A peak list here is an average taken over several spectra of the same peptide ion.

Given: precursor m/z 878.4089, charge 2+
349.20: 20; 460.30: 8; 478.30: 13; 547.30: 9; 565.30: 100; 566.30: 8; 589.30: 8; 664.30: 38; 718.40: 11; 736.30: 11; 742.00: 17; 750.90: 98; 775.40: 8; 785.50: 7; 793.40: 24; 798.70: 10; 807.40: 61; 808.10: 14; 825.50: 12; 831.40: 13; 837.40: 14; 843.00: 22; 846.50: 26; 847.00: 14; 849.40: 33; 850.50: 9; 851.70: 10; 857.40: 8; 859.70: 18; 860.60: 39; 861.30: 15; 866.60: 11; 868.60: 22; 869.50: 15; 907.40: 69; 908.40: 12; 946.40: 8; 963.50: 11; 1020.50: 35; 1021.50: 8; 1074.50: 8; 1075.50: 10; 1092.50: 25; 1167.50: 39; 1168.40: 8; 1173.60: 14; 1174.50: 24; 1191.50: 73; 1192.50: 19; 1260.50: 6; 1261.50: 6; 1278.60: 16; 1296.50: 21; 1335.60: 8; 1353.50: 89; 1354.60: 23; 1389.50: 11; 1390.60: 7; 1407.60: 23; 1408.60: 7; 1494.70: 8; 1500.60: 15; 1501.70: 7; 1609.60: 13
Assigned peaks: 349.20 -> y(3), 478.30 -> y(4), 565.30 -> y(5), 664.30 -> y(6), 793.40 -> y(7), 907.40 -> y(8), 1020.50 -> y(9), 1167.50 -> y(10), 1296.50 -> y(11), 1353.50 -> y(12), 1500.60 -> y(13), 750.90 -> y(13)^2, 807.40 -> y(14)^2, 843.00 -> y(15)^2, 460.30 -> b(5), 589.30 -> b(6), 736.30 -> b(7), 849.40 -> b(8), 963.50 -> b(9), 1092.50 -> b(10), 1191.50 -> b(11), 1278.60 -> b(12), 1407.60 -> b(13), 1494.70 -> b(14), 1609.60 -> b(15), 547.30 -> y(5)-H2O, 775.40 -> y(7)-H2O, 1335.60 -> y(12)-H2O, 742.00 -> y(13)-H2O^2, 718.40 -> b(7)-H2O, 831.40 -> b(8)-H2O, 946.40 -> b(9)-NH3, 1074.50 -> b(10)-H2O, 1075.50 -> b(10)-NH3, 1173.60 -> b(11)-H2O, 1174.50 -> b(11)-NH3, 1260.50 -> b(12)-H2O, 1261.50 -> b(12)-NH3, 566.30 -> y(5) isotope, 850.50 -> b(8) isotope, 908.40 -> y(8) isotope, 1021.50 -> y(9) isotope, 1168.40 -> y(10) isotope, 1192.50 -> b(11) isotope, 1354.60 -> y(12) isotope, 1408.60 -> b(13) isotope, 1501.70 -> y(13) isotope
Best match: AALFGEM(ox)LNEVSESDK
ID confidence: confident
Modified residues: oxidation on M7
Share of listed intensity explained: 82%
Protein match: Probable ADP-ribosylation factor-binding protein C25H2.16c (SPBC25H2.16c, P87157)
Location: 233-248
Taxon: Schizosaccharomyces pombe

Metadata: The origin of the sample is Schizosaccharomyces pombe. The fragmentation method was CID. Fragment tolerance: 0.5 m/z.